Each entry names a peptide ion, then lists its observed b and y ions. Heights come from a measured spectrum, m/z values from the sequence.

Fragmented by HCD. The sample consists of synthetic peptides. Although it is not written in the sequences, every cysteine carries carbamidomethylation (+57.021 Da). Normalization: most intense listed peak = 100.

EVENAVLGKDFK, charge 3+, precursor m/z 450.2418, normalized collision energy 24
147.113 7 y1
229.118 6 b2
294.181 22 y2
297.666 10 y5++
354.208 26 y6++
403.742 12 y7++
409.208 3 y3
439.261 23 y8++
496.282 54 y9++
528.272 2 b10++
537.303 3 y4
560.803 100 y10++
594.325 16 y5
610.338 6 y11++
707.409 22 y6
806.477 7 y7
877.514 3 y8

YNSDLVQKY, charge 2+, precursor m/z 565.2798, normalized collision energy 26
182.081 14 y1
278.114 60 b2
310.176 46 y2
365.146 7 b3
438.235 27 y3
474.743 5 b8++
480.173 9 b4
483.748 2 y8++
537.303 24 y4
593.257 7 b5
650.387 21 y5
692.325 10 b6
765.414 17 y6
820.384 8 b7
852.446 100 y7
948.479 7 b8
966.489 41 y8

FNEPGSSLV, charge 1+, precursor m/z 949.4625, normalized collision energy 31
262.119 11 b2
391.161 13 b3
559.309 100 y6
632.267 5 b6
688.351 5 y7
719.299 5 b7
832.384 6 b8

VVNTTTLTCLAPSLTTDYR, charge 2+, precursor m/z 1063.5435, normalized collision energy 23
175.119 2 y1
313.187 2 b3
338.182 6 y2
414.235 3 b4
453.209 2 y3
515.282 3 b5
554.257 5 y4
616.330 3 b6
655.305 9 y5
729.414 8 b7
768.389 2 y6
830.462 6 b8
855.421 2 y7
952.473 100 y8
964.475 2 y17++
990.492 3 b9
1023.511 34 y9
1103.577 8 b10
1136.595 10 y10
1174.614 22 b11
1296.625 12 y11
1397.673 17 y12
1510.757 4 y13
1611.805 3 y14

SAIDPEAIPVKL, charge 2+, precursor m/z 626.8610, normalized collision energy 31
132.102 4 y1
159.076 33 b2
260.197 35 y2
272.160 14 b3
387.187 15 b4
433.771 40 y8++
456.318 100 y4
491.284 3 y9++
569.402 7 y5
640.439 10 y6
684.320 11 b7
769.482 5 y7
797.404 8 b8
866.535 79 y8
981.562 31 y9
1094.646 8 y10

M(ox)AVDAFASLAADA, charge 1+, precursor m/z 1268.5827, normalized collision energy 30
219.080 55 b2
318.148 56 b3
433.175 58 b4
504.212 100 b5
651.281 78 b6
722.318 68 b7
809.350 31 b8
922.434 20 b9
993.471 28 b10